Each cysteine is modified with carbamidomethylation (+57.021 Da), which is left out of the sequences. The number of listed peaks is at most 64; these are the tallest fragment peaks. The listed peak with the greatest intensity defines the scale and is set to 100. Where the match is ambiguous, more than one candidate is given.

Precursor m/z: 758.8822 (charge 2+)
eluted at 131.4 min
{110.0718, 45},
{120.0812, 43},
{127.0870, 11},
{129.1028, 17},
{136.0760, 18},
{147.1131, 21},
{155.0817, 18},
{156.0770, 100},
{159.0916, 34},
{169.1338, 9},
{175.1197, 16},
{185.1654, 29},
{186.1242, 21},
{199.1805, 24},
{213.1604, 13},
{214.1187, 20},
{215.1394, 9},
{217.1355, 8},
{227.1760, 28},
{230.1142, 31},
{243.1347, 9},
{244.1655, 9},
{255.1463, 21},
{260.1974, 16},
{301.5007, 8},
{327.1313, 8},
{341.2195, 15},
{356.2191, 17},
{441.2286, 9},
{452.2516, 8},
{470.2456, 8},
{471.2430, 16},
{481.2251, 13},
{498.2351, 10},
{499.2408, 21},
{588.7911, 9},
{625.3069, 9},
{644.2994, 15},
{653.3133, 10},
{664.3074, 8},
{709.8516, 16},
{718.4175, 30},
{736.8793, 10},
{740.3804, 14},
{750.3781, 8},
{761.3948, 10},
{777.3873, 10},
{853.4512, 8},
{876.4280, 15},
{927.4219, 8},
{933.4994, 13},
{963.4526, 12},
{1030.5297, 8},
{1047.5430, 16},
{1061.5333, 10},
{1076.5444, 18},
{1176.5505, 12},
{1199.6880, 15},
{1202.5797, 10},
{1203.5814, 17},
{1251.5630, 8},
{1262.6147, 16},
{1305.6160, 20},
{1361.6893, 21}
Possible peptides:
* GPLGDSHLGEIWVH	98%
Modified residues: none
Formula: C69H101N19O20
Calculated mass: 1515.7470 Da
Mass error: +1.9 ppm
Share of listed intensity explained: 34%
Cleavages seen: 8 of 13
Neutral mass: 1515.750 Da
Peptide ends: one end was not made by the enzyme
Residues the ladder does not order: G1-P2, G4-H7, G9-E10
Identified fragments: 156.0770 is y1; 110.0718 is immonium H; 159.0916 is immonium W; 1361.6893 is b13; 255.1463 is y2; 155.0817 is b2; 1076.5444 is b11; 1262.6147 is b12; 740.3804 is y6; 963.4526 is b10; 127.0870 is a2; 777.3873 is b8; 441.2286 is y3; 625.3069 is y11 2+; 664.3074 is b7; 750.3781 is precursor-NH3 2+; 853.4512 is y7

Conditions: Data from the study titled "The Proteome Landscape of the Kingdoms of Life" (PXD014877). Sample details: organism: Gallus gallus; fraction: high-pH fraction 7. Protease for the digest: trypsin. Instrument: Q Exactive (fragmentation by HCD).